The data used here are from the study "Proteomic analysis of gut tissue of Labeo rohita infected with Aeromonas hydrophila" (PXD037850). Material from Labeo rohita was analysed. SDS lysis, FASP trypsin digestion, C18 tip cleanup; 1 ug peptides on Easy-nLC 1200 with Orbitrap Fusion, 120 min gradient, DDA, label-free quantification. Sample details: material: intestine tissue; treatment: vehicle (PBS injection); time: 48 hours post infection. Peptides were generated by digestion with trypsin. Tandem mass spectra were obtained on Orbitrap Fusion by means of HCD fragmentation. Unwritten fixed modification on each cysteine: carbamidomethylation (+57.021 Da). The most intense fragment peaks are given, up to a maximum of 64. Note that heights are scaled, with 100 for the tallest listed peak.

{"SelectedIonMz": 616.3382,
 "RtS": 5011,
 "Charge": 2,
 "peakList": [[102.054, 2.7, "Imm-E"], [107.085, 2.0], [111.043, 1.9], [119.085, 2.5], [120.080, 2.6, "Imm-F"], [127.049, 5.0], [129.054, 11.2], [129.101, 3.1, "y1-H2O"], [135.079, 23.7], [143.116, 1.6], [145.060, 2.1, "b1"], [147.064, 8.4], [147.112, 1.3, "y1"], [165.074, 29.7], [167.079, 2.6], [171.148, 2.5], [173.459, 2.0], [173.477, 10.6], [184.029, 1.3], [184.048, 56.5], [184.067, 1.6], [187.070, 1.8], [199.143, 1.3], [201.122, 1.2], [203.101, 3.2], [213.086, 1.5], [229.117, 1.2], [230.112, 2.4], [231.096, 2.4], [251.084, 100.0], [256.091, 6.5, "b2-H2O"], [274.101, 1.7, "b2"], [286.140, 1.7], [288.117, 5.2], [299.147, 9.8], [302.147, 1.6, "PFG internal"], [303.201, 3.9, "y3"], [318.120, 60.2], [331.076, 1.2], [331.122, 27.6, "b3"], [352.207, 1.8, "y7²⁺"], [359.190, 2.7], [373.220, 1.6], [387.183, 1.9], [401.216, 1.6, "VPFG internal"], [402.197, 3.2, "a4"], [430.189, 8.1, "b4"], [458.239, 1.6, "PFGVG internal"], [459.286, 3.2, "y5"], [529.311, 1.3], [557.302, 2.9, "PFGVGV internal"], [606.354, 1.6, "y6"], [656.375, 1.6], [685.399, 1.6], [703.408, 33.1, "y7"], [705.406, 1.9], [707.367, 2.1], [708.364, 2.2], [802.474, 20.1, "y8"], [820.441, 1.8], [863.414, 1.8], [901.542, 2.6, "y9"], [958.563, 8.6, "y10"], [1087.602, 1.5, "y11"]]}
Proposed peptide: [Carbamyl]-TEGVVPFGVGVK
Estimated probability: 90%
Formula: C56H90N14O17
Calculated monoisotopic mass: 1230.6608 Da
Mass error: +0.8 ppm
Explained intensity: 28%
From protein: Collagen alpha-3(VI) chain-like protein (ROHU_018803, A0A498NB91)
Residues: 767-778
Measured neutral mass: 1230.662 Da
Order not fixed by the main ion series: G8-V9, G10-V11